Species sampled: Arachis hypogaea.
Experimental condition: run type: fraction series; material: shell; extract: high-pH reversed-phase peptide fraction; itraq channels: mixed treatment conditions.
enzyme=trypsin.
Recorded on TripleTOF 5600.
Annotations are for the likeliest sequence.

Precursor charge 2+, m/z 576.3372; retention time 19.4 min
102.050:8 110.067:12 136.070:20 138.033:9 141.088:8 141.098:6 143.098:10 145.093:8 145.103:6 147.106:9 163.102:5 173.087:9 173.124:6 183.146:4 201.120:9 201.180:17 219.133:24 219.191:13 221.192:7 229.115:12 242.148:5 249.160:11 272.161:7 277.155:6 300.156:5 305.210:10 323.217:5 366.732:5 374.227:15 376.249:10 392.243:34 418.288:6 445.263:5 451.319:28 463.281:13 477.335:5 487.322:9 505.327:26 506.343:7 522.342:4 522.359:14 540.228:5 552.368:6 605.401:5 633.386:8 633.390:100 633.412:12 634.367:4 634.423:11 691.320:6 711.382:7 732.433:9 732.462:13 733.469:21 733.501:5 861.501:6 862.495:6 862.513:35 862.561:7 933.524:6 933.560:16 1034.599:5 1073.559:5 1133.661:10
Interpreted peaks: {"y2-H2O+": 201.120, "y2+": 219.133, "y3-H2O+": 272.161, "whole tag": 305.210, "b1+": 392.243, "a2+": 477.335, "b2-H2O+": 487.322, "b2+": 505.327, "b3+": 633.386, "b4+": 732.462, "b4+ isotope": 733.469, "b5+": 861.501}
Best hit: [iTRAQ8plex]-SLQVEATV at M+1
Confidence: fairly confident, 90%
Elemental formula: C43[13C]7H87N12[15N]O17
Calculated monoisotopic mass: 1149.6548 Da
Bonds covered: 6 of 7
Neutral mass: 1150.660 Da (M+1 peak)
Order not fixed by the main ion series: T7-V8